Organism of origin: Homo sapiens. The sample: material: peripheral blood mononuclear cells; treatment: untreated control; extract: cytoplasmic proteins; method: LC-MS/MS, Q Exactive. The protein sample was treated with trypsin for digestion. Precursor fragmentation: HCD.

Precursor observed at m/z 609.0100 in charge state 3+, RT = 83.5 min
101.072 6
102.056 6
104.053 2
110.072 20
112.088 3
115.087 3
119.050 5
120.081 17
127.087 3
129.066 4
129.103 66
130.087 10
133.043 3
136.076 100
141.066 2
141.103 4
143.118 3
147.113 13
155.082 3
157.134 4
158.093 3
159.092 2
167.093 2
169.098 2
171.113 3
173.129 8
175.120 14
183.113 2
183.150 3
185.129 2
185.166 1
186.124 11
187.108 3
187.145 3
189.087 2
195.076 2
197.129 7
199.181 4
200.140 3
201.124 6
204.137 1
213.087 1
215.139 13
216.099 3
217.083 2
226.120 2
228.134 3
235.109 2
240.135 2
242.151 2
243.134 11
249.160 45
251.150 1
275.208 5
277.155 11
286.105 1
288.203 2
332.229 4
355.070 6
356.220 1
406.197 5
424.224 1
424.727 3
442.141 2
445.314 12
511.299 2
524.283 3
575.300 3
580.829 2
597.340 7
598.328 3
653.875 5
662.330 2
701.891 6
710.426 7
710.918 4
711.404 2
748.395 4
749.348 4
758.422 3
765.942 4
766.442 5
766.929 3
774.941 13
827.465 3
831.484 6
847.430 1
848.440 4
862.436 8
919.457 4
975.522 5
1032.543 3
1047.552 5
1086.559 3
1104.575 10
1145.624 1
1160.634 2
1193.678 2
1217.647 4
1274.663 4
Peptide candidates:
#1 YLELLGYRKEDLGKK [0.99]
Modified residues: none
Molecular formula: C84H137N21O24
Intensity explained: 50%
Bonds covered: 9 of 14
Protein match: Protein transport protein Sec31A (SEC31A, O94979)
Protein positions: 489-503
Precursor neutral mass: 1824.008 Da
Residues whose order the peaks leave open: G6-D11
Fragment assignments: 102.056 [immonium E] | 112.088 [immonium R-NH3] | 129.103 [y1-H2O] | 130.087 [y1-NH3] | 136.076 [immonium Y] | 147.113 [y1] | 249.160 [a2] | 275.208 [y2] | 277.155 [b2] | 332.229 [y3] | 356.220 [internal LEL] | 406.197 [b3] | 445.314 [y4] | 597.340 [y10++] | 653.875 [y11++] | 710.426 [y12++] | 765.942 [y13-H2O++] | 766.442 [y13-H2O++ 13C] | 774.941 [y13++] | 831.484 [y14++]